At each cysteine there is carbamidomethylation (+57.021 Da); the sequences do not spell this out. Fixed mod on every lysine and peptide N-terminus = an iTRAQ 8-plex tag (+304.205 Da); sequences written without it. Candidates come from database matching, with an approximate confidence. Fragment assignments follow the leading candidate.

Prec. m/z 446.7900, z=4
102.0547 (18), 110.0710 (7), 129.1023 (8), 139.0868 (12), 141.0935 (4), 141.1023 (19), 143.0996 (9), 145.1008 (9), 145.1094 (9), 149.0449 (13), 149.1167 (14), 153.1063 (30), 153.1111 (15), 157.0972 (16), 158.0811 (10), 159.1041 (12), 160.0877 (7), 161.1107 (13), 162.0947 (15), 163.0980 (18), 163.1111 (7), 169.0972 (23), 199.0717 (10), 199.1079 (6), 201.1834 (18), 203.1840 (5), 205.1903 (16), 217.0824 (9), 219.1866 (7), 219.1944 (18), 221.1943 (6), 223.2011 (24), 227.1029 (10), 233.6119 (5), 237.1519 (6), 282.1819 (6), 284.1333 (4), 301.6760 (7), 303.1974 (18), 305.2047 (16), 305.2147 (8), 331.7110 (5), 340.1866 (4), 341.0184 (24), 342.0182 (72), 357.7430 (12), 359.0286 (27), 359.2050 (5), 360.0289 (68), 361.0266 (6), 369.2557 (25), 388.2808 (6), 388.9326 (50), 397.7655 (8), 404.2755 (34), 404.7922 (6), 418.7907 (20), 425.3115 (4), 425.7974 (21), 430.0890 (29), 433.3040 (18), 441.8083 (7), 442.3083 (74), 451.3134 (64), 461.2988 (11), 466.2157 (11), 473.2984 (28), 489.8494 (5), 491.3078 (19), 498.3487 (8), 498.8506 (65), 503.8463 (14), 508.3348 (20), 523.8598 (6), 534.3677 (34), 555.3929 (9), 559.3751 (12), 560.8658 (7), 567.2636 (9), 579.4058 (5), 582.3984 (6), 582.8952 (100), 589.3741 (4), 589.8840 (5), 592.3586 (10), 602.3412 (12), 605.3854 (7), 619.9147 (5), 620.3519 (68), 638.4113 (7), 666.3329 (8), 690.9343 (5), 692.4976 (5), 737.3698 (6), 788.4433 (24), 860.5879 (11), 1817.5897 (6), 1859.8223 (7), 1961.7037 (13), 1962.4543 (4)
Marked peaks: 451.31 (y1 +K); 442.31 (y2++ +K); 498.85 (y3++ +I); 534.37 (y4++ +A); 582.90 (y5++ +P); 388.93 (y5+++); 690.93 (y7++ +SE); 404.28 (b1 +V); 491.31 (b2 +S); 620.35 (b3 +E); 788.44 (b5 +PA); 433.30 (y1-H2O); 638.41 (y6-H2O++); 473.30 (b2-H2O); 602.34 (b3-H2O); 592.36 (a3); 282.18 (internal PAI); 102.05 (immonium E); 305.21 (cleaved tag)
Peptide: VSEPAIKK
Confidence in the match: high
Alternatives: none
Elemental formula: C60[13C]21H142N19[15N]3O21; Calculated monoisotopic mass: 1783.1335 Da; Order taken from the database: none

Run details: Source species: Phaeodactylum tricornutum. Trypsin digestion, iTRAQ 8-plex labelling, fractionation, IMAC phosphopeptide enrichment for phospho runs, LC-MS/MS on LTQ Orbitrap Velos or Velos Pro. Sample conditions: material: cells; fraction: fraction 2. Source instrument: LTQ Orbitrap Velos.